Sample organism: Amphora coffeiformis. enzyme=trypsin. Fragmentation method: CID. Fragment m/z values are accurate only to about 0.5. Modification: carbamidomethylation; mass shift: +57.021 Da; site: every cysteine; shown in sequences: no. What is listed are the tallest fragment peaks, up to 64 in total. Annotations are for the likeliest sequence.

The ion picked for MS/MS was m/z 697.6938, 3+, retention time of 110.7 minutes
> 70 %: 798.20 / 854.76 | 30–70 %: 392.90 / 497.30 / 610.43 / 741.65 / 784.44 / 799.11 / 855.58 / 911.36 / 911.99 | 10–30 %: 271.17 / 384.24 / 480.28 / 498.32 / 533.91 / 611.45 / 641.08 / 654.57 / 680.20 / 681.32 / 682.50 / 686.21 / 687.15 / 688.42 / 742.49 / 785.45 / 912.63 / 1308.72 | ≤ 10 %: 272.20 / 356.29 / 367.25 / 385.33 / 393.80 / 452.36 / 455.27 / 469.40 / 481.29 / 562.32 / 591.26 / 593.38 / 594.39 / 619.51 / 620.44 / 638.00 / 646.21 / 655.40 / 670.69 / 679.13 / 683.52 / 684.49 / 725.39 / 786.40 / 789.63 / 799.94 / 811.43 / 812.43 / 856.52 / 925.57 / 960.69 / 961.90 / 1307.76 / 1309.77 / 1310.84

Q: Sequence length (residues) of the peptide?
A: Residues: 20.

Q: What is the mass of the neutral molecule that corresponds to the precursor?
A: The expression (m/z − 1.00728) × 3 evaluates to 2090.060 Da.

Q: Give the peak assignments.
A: 798.20 = y(15)(2+), 854.76 = y(16)(2+), 911.36 = y(17)(2+), 784.44 = y(7), 392.90 = y(7)(2+), 741.65 = y(14)(2+), 497.30 = b(5), 610.43 = b(6), 912.63 = y(8), 785.45 = y(7) M+1, 384.24 = b(4), 480.28 = b(5)-NH3, 641.08 = y(18)(3+), 498.32 = b(5) M+1, 654.57 = b(13)(2+), 611.45 = b(6) M+1, 271.17 = b(3), 533.91 = y(10)(2+), 593.38 = b(6)-NH3, 1307.76 = b(13), 367.25 = b(4)-NH3, 481.29 = b(5)-NH3 M+1, 385.33 = b(4) M+1, 619.51 = y(12)(2+), 594.39 = b(6)-NH3 M+1, 725.39 = b(7), 960.69 = y(18)(2+)

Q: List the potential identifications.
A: GNVLIIDENGPGKPPDDNVK
Reliability: 99%

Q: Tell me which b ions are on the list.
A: b3, b4, b5, b6, b7 and b13.